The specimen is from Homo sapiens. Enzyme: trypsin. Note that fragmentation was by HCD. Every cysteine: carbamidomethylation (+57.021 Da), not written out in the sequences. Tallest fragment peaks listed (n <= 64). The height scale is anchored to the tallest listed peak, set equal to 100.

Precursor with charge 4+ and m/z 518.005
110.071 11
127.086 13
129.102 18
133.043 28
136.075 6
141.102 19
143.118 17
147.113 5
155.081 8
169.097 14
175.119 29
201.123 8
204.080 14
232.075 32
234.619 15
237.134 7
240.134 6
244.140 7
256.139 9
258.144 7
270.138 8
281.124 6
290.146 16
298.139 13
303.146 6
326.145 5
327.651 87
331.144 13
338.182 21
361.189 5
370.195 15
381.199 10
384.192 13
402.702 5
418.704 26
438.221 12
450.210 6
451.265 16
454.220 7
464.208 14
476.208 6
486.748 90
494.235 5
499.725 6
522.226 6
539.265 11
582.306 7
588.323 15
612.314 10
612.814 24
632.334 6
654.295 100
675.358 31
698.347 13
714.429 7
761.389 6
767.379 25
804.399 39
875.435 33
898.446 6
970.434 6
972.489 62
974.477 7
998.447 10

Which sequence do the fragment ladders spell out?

Charge 4+ and m/z 518.005 put the neutral mass of the precursor at 2067.991 Da.

y ladder, starting at 19.018 for water plus a proton, read from the C-terminus:
y1 175.119: +156.101 = R
y2 338.182: +163.063 = Y
y3 451.265: +113.083 = L/I
y4 588.323: +137.058 = H
y5 675.358: +87.035 = S
y6 804.399: +129.041 = E
y7 875.435: +71.036 = A
y8 972.489: +97.054 = P
Taking the last y ion from MH+ leaves 1096.51 = a gap, not read here

b-ion ladder, read starting at the N-terminus, from a single proton (1.007):
b2 244.140: +243.133 = possibly D + K, or R + S (order not shown)
b3 381.199: +137.059 = H
b5 539.265: +158.066 = possibly A + S, or G + T (order not shown)
b6 654.295: +115.030 = D
b7 767.379: +113.084 = L/I
b9 998.447: +231.068 = possibly A + C(+57.02) (order not shown)

The complement of y 972.489 lies 99.07 from b 998.447: V

From these steps alone: {243.133}H{158.066}DL{231.068}VPAESHLYR. L is written for L/I.

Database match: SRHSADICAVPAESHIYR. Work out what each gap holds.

SR accounts for the 243.133 gap (calc. 243.133).
SA accounts for the 158.066 gap (calc. 158.069).
C[+57.0215]A accounts for the 231.068 gap (calc. 231.068).
Total: 2067.991 Da calculated, 2067.991 Da from the precursor.

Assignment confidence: 99%
Interpreted peaks: 110.071 is imm(H), 133.043 is imm(C(cam)), 136.075 is imm(Y), 141.102 is internal PA-28, 169.097 is internal PA, 175.119 is y1, 204.080 is internal CA-28, 232.075 is internal CA, 234.619 is b4^2, 244.140 is b2, 270.138 is b5^2, 298.139 is internal PAE, 327.651 is b6^2, 331.144 is internal CAV, 338.182 is y2, 381.199 is b3, 384.192 is b7^2, 402.702 is y6^2, 438.221 is y7^2, 451.265 is y3, 464.208 is b8^2, 486.748 is y8^2, 499.725 is b9^2, 522.226 is internal PAESH, 539.265 is b5, 588.323 is y4, 654.295 is b6, 675.358 is y5, 767.379 is b7, 804.399 is y6, 875.435 is y7, 972.489 is y8, 998.447 is b9